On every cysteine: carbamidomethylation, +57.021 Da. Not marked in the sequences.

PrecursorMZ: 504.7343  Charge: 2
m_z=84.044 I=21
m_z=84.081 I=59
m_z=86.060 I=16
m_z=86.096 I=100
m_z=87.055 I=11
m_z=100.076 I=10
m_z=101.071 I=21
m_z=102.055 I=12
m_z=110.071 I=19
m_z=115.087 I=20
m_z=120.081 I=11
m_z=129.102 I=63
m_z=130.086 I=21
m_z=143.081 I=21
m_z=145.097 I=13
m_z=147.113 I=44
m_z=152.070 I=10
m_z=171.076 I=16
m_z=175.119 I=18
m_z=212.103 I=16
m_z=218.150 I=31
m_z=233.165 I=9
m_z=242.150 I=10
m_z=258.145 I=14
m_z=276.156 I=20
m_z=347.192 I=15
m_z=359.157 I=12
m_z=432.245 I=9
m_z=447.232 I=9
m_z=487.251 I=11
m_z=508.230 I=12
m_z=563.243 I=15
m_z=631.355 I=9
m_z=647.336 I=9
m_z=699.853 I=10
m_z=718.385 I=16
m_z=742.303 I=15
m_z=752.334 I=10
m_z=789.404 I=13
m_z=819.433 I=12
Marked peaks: 147.113 y1 | 218.150 y2 | 347.192 y3 | 171.076 b1 | 129.102 y1-H2O | 130.086 y1-NH3 | 143.081 a1 | 84.044 imm E-H2O | 84.081 imm K-NH3 | 101.071 imm Q | 102.055 imm E
Leading candidate: (ac)-QSKEM(ox)EAK (near certain)
Matched intensity: 41%
Order not fixed by the main ion series: S2-M5

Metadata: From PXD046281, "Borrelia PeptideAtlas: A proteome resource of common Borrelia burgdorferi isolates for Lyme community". The material is from Borreliella burgdorferi. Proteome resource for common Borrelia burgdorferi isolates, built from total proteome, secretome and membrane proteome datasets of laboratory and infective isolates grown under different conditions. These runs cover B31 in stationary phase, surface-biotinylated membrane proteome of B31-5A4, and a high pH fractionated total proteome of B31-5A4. The sample: run type: fraction series; strain: B31-5A4; extract: total proteome, high pH reversed-phase fractionation; fraction: fraction 8.